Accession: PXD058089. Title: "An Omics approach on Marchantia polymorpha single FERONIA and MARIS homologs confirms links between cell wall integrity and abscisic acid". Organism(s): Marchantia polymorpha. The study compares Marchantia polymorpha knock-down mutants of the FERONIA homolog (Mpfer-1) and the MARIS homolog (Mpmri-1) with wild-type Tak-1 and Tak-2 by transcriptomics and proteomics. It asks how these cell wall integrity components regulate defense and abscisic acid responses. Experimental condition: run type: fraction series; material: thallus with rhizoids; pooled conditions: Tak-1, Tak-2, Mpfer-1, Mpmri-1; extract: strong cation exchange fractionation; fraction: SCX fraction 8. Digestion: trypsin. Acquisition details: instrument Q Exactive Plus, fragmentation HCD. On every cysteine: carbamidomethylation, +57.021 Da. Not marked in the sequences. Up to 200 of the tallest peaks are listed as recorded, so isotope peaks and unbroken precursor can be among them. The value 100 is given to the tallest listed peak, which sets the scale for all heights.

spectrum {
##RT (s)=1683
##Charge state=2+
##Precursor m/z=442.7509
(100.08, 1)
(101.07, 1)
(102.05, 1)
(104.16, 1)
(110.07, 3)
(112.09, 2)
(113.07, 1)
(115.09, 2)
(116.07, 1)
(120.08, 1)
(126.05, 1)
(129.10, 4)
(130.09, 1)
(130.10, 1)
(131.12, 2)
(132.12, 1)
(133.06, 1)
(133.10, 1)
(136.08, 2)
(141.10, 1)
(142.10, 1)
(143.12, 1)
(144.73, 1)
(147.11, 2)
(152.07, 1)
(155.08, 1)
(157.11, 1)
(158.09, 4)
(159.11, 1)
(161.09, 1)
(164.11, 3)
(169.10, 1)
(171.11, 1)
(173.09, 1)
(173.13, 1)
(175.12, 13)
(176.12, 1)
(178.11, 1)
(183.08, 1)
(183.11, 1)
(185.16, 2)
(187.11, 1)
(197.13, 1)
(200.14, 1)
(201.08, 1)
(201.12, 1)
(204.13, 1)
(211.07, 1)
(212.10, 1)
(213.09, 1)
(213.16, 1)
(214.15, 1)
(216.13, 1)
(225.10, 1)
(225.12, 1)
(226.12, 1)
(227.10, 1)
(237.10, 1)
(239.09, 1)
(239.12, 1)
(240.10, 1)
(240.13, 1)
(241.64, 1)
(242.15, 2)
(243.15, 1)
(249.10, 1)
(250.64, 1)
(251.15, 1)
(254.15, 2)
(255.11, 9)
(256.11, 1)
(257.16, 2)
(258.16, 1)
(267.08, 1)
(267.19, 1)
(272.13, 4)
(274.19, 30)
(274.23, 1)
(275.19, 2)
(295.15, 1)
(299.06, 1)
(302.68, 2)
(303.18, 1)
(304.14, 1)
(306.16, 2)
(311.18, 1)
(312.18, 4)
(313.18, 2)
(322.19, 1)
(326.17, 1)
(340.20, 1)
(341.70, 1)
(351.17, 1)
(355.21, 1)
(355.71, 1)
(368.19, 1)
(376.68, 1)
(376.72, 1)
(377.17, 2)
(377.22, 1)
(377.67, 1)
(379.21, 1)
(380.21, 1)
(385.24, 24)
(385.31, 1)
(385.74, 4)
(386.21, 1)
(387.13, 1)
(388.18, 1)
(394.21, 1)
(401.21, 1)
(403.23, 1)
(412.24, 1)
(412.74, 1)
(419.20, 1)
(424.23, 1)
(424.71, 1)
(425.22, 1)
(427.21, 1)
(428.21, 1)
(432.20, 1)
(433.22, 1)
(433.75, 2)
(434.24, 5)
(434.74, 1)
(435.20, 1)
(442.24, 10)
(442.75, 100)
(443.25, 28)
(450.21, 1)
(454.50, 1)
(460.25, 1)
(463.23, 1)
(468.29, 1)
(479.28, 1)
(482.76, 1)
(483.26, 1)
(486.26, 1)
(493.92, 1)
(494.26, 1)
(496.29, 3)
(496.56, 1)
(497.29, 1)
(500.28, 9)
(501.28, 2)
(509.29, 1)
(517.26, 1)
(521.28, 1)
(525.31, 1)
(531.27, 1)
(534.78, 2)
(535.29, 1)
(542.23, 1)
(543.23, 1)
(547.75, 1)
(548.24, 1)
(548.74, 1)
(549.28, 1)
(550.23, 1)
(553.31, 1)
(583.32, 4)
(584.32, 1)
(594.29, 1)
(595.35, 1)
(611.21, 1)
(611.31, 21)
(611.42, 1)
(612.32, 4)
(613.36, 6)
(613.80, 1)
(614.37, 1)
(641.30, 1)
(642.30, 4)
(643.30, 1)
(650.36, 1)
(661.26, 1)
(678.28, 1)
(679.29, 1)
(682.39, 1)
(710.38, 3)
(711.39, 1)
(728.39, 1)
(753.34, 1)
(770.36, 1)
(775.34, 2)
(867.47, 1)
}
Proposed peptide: DRLPEVR
Estimated confidence: 85%
PTMs: none | Precursor mass error: -0.4 ppm | Order not shown by the fragments: none
Peak identities: 102.05 imm. E | 112.09 imm. R-NH3 | 157.11 y1-H2O | 158.09 y1-NH3 | 175.12 y1 | 176.12 y1 isotope | 227.10 PE internal | 241.64 b4++ | 250.64 y4++ | 255.11 b2-NH3 | 256.11 b2-NH3 isotope | 257.16 y2-NH3 | 272.13 b2 | 274.19 y2 | 275.19 y2 isotope | 306.16 b5++ | 326.17 PEV internal | 368.19 b3-NH3 | 376.72 y6-NH3++ | 385.24 y6++ | 385.74 y6++ isotope | 403.23 y3 | 434.24 precursor-NH3++ | 434.74 precursor-NH3++ isotope | 442.75 precursor++ | 443.25 precursor++ isotope | 483.26 y4-NH3 | 496.29 RLPE internal | 497.29 RLPE internal isotope | 500.28 y4 | 501.28 y4 isotope | 583.32 a5 | 584.32 a5 isotope | 594.29 b5-NH3 | 595.35 y5-H2O | 611.31 b5 | 612.32 b5 isotope | 613.36 y5 | 614.37 y5 isotope | 682.39 a6 | 710.38 b6 | 711.39 b6 isotope